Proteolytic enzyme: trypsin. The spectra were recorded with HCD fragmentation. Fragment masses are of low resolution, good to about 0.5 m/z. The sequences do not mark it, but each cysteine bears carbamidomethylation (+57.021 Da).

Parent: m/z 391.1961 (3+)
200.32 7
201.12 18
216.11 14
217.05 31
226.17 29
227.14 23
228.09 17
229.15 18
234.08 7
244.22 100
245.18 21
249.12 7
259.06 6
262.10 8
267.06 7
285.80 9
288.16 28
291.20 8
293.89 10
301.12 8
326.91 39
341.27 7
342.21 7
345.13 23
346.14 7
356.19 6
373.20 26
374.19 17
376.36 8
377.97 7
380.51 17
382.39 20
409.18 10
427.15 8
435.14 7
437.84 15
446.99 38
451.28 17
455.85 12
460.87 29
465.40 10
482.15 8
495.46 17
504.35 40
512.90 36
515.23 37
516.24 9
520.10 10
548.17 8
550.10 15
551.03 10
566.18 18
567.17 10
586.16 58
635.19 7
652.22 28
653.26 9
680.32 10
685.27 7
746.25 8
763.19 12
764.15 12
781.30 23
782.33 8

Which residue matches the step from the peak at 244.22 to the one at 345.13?
The spacing of 100.91 matches threonine (T), whose residue mass is 101.05.

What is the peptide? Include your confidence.
1. FNEEHGITPK [almost certain]

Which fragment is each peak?
y2 = 244.22, y3 = 345.13, y5 = 515.23, y6 = 652.22, y6^2 = 326.91, y7 = 781.30, y9^2 = 512.90, b2 = 262.10, b4 = 520.10, y5-H2O^2 = 249.12, a2 = 234.08, y8^2 or b8-H2O^2 = 455.85, y5+i = 516.24, y6+i = 653.26, y7+i = 782.33

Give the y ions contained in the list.
y2, y3, y5, y6, y7 and y9.

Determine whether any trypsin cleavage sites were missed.
None were missed.

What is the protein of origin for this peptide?
UvrABC system protein B (uvrB, P37954), residues 577 to 586.